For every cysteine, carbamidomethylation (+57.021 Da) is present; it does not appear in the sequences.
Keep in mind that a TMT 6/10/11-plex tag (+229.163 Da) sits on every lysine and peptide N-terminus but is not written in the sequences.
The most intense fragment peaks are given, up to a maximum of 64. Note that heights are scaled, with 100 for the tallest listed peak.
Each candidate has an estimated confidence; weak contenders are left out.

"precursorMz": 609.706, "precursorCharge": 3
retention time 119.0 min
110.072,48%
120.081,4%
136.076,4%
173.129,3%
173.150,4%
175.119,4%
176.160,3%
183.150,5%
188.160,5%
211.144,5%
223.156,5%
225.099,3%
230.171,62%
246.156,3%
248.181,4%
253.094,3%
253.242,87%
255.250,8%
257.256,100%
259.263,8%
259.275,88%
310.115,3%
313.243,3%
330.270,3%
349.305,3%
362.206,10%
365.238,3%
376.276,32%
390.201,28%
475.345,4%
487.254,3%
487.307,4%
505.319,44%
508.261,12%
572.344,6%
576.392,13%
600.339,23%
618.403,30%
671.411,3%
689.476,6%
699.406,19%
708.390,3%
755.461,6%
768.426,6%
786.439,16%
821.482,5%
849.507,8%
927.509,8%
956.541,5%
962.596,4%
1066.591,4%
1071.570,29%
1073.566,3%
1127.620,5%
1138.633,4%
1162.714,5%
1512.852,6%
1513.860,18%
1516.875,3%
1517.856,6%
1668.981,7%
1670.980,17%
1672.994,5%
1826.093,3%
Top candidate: YDKLCITVK (90%)
Cleavages seen: 7 of 8; Source protein: Coiled-coil domain-containing protein 170 (MGAL_10B083858, A0A8B6BSQ3); Residues: 159-167; Organism: Mytilus galloprovincialis
Explained peaks: Y immonium = 136.076, whole tag = 230.171, a1 = 365.238, y1 = 376.276, y2 = 475.345, b2 = 508.261, y3 = 576.392, y4 = 689.476, y5 = 849.507, y6 = 962.596, b5 = 1138.633

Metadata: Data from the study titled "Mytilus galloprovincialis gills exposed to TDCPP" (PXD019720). Source species: Mytilus galloprovincialis. Sample details: run type: fraction series; material: gills; mixed conditions: control, solvent control (acetone) and TDCPP 10 µg/L at 7 and 28 days; extract: high pH reversed-phase peptide fraction; fraction: fraction 7. Cleavage enzyme: trypsin. Spectra from LTQ Orbitrap Elite.